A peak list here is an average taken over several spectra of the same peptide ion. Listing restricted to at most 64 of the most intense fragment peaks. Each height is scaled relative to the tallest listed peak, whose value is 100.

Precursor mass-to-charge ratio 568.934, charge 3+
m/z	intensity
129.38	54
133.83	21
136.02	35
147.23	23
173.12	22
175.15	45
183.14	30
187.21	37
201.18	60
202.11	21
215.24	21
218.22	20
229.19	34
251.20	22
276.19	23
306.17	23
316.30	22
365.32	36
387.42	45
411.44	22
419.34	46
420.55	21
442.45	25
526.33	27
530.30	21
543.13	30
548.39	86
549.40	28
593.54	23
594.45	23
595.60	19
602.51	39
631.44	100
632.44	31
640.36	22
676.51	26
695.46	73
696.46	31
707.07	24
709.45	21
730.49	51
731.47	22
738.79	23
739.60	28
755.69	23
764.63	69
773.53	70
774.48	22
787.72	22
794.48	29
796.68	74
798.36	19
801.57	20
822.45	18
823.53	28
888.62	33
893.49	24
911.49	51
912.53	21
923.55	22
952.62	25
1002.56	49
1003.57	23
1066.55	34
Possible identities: {"IDC(cam)LHNSAVM(ox)ELMR": "high, 99%"}
Molecular formula: C69H117N21O23S3
Monoisotopic mass: 1703.7793 Da
Assigned peaks: y1 = 175.15, a2 = 201.18, b2 = 229.19, y2 = 306.17, y3 = 419.34, y4-H2O = 530.30, y4 = 548.39, y4 M+1 = 549.40, y10-H2O++ = 593.54, y10++ = 602.51, y5 = 695.46, y5 M+1 = 696.46, y12++ = 738.79, y6 = 794.48, y13++ = 796.68, b7-H2O = 822.45, b8-H2O = 893.49, b8 = 911.49, b8 M+1 = 912.53, y8 = 952.62, y9 = 1066.55

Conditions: Organism of origin: Zea mays. The spectra were recorded with HCD fragmentation. Low-resolution MS/MS; allow 0.5 m/z on fragment masses.